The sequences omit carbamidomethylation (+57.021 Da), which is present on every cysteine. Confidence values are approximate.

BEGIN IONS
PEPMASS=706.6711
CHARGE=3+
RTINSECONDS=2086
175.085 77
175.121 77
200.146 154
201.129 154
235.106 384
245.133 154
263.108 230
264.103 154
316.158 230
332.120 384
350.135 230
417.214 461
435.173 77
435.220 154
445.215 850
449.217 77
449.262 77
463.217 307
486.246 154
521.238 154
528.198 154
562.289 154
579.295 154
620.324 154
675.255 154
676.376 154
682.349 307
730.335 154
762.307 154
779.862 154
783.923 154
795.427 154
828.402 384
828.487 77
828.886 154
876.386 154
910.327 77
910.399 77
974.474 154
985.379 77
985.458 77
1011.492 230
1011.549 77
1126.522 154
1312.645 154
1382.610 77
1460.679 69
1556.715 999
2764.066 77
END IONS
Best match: DFSLVPFADDESLPWHSR (confident)
Modifications: none | Elemental formula: C97H136N24O30 | Calculated mass: 2116.9854 Da | Precursor mass error: +2.9 ppm | Share of listed intensity explained: 51% | Cleavages seen: 9 of 17 | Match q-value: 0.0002
Assigned peaks: y1 = 175.121, a2 = 235.106, b3-H2O = 332.120, b3 = 350.135, b4-H2O = 445.215, b4 = 463.217, b5 = 562.289, y5 = 682.349, y12^2+ = 730.335, y6 = 795.427, y14^2+ = 828.402, b9-H2O = 974.474, y8 = 1011.492, y9 = 1126.522, y13 = 1556.715

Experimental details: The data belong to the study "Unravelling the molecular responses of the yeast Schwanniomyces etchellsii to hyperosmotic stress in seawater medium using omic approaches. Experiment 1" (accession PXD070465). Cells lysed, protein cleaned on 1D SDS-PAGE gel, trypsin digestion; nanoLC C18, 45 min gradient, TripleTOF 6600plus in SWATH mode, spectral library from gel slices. Experimental condition: organism: Schwanniomyces etchellsii; strain: CECT 11406; material: yeast cells. Protease for the digest: trypsin. MS/MS acquired on TripleTOF 6600+.